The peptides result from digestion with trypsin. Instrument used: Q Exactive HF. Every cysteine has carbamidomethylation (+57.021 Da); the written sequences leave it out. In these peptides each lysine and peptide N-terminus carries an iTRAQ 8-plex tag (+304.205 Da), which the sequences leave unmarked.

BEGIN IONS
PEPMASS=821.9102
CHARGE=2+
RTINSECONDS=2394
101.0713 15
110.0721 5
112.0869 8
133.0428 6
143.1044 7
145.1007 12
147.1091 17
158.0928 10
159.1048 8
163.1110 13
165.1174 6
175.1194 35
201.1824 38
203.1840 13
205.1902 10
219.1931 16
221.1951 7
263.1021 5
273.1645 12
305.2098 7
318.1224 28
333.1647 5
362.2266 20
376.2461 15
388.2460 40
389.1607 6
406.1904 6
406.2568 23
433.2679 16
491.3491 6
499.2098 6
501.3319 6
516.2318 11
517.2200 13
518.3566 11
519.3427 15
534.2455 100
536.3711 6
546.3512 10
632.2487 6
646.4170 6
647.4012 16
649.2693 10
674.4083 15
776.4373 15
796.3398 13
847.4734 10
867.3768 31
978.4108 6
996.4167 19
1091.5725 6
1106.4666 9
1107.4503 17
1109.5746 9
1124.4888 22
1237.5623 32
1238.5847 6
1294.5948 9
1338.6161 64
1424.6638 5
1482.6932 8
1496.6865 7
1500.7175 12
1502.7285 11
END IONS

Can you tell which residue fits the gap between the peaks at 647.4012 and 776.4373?
That is a gap of 129.0361, so it matches glutamate (E) (residue mass 129.0426).

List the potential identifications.
TLQEAFDQACR
Confidence in the match: confident

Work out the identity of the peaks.
101.0713  imm(Q)
112.0869  imm(R-NH3)
133.0428  imm(C(cam))
158.0928  y1-NH3
175.1194  y1
263.1021  int FD
305.2098  tag ion
318.1224  y2-NH3
389.1607  y3-NH3
406.1904  y3
406.2568  b1
491.3491  a2
501.3319  b2-H2O
516.2318  y4-H2O
517.2200  y4-NH3
519.3427  b2
534.2455  y4
632.2487  y5-NH3
647.4012  b3
649.2693  y5
776.4373  b4
796.3398  y6
847.4734  b5
867.3768  y7
978.4108  y8-H2O
996.4167  y8
1091.5725  b7-H2O
1106.4666  y9-H2O
1107.4503  y9-NH3
1109.5746  b7
1124.4888  y9
1237.5623  y10

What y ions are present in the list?
y1, y3, y4, y5, y6, y7, y8, y9 and y10.

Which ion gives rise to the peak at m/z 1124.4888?
The peak at m/z 1124.4888 comes from y9, that is, the last 9 residues (QEAFDQACR), charge 1+.

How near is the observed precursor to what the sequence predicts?
Theoretical m/z 821.9117; mass error -1.8 ppm.

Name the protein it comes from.
55 kDa erythrocyte membrane protein (MPP1, A0A452ELI7), residues 445 to 455.